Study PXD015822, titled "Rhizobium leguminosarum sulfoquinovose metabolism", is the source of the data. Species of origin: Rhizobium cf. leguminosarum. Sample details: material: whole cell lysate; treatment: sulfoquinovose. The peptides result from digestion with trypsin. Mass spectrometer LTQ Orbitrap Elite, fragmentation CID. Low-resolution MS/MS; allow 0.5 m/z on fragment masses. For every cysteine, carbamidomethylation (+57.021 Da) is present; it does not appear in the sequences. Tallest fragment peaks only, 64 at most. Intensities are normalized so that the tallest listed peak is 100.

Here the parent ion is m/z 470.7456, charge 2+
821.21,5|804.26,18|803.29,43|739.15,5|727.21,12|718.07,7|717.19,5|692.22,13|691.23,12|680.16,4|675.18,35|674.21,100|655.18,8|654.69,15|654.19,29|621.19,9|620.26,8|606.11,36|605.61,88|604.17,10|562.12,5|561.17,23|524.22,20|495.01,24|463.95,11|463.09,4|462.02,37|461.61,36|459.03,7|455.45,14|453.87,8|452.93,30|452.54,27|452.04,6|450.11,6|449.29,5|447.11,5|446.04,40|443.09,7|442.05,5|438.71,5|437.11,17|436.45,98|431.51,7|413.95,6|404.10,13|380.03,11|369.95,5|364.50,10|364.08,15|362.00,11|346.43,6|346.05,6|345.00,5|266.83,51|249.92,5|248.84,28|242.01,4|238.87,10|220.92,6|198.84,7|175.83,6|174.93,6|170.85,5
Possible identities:
  HELDALSR (confidence 0.95)
Matched intensity: 40%
Backbone bonds with an ion: 5 of 7
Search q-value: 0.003
Neutral mass: 939.477 Da
Assigned peaks:
821.21,5 (?)|804.26,18 (y7 isotope)|803.29,43 (y7)|739.15,5 (?)|727.21,12 (?)|718.07,7 (?)|717.19,5 (?)|692.22,13 (?)|691.23,12 (?)|680.16,4 (?)|675.18,35 (y6 isotope)|674.21,100 (y6)|655.18,8 (?)|654.69,15 (?)|654.19,29 (?)|621.19,9 (?)|620.26,8 (?)|606.11,36 (?)|605.61,88 (?)|604.17,10 (?)|562.12,5 (y5 isotope)|561.17,23 (y5)|524.22,20 (?)|495.01,24 (b4)|463.95,11 (?)|463.09,4 (?)|462.02,37 (?)|461.61,36 (parent-H2O++)|459.03,7 (?)|455.45,14 (?)|453.87,8 (?)|452.93,30 (?)|452.54,27 (?)|452.04,6 (?)|450.11,6 (?)|449.29,5 (?)|447.11,5 (y4 isotope)|446.04,40 (y4)|443.09,7 (?)|442.05,5 (?)|438.71,5 (?)|437.11,17 (?)|436.45,98 (?)|431.51,7 (?)|413.95,6 (?)|404.10,13 (?)|380.03,11 (b3)|369.95,5 (?)|364.50,10 (?)|364.08,15 (?)|362.00,11 (b3-H2O)|346.43,6 (?)|346.05,6 (?)|345.00,5 (?)|266.83,51 (b2)|249.92,5 (?)|248.84,28 (b2-H2O)|242.01,4 (?)|238.87,10 (a2)|220.92,6 (?)|198.84,7 (?)|175.83,6 (?)|174.93,6 (y1)|170.85,5 (?)